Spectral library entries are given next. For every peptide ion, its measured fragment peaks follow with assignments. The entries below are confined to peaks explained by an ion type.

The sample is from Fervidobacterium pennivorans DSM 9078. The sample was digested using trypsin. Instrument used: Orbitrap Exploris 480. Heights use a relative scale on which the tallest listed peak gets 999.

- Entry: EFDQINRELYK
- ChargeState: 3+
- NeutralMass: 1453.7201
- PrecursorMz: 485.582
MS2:
120.0811,999 [imm F]
129.1025,649 [y1-H2O]
130.0865,252 [y1-NH3]
136.0760,646 [imm Y]
147.1132,364 [y1]
244.0934,110 [int. DQ]
249.1243,124 [a2]
259.1093,117 [b2-H2O]
310.1781,97 [y2]
374.1338,69 [b3-H2O]
411.7278,123 [y6^2]
468.2708,148 [y7^2]
523.7870,209 [y8-NH3^2]
532.2973,73 [y8^2]
581.3000,75 [y9-NH3^2]
589.8124,164 [y9^2]
822.4507,75 [y6]
END
P(correct): 99%